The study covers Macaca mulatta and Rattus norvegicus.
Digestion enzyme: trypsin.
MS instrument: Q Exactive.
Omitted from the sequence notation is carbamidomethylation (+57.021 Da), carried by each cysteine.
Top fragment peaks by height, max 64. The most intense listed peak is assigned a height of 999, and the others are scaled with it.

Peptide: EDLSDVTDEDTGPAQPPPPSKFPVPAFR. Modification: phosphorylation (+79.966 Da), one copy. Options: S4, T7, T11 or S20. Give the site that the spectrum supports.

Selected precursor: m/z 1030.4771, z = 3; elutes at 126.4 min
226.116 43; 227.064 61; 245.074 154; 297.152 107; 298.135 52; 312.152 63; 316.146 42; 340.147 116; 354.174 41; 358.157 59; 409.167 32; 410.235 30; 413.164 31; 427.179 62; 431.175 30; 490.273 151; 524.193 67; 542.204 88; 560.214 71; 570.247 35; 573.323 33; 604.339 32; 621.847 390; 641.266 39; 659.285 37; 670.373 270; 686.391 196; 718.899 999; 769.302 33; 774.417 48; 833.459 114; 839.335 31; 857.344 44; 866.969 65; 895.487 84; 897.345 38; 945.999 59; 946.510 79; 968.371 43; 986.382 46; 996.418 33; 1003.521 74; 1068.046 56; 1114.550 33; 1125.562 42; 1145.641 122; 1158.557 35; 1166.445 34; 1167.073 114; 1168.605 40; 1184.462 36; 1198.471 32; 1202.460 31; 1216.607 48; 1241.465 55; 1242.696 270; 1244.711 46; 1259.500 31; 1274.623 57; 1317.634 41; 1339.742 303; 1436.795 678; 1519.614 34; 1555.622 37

The peptide is EDLSDVT[Phospho]DEDTGPAQPPPPSKFPVPAFR; the site is T7. The evidence from b5 at 560.214 and b6 at 659.285 fits T7 and not S4. Ion evidence (y18(2+) at 945.999, y19(2+) at 1003.521 and y20(2+) at 1068.046) fits T7, not T11. A modification at T7 accounts for y11(2+) at 621.847, y13(2+) at 718.899 and y13 at 1436.795, whereas one at S20 does not.

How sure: 99%
Peak assignments: 226.116 int. QP, 227.064 b2-18, 245.074 b2, 297.152 int. PAQ, 298.135 int. DLS-18, 316.146 int. DLS, 340.147 b3-18, 354.174 int. GPAQ, 358.157 b3, 410.235 int. PPSK, 427.179 b4-18, 431.175 int. DLSD, 490.273 y4, 542.204 b5-18, 560.214 b5, 573.323 y10(2+), 604.339 int. PPPPSK, 621.847 y11(2+), 641.266 b6-18, 659.285 b6, 670.373 y12(2+), 686.391 y6, 718.899 y13(2+), 774.417 y14-17(2+), 833.459 y7, 857.344 b8-98, 866.969 y16(2+), 895.487 y17(2+), 945.999 y18(2+), 986.382 b9-98, 1003.521 y19(2+), 1068.046 y20(2+), 1125.562 y21(2+), 1145.641 y10, 1167.073 y22-98(2+), 1202.460 b11-98, 1216.607 y23-98(2+), 1242.696 y11, 1317.634 y25-98(2+), 1339.742 y12, 1436.795 y13, 1555.622 b15-98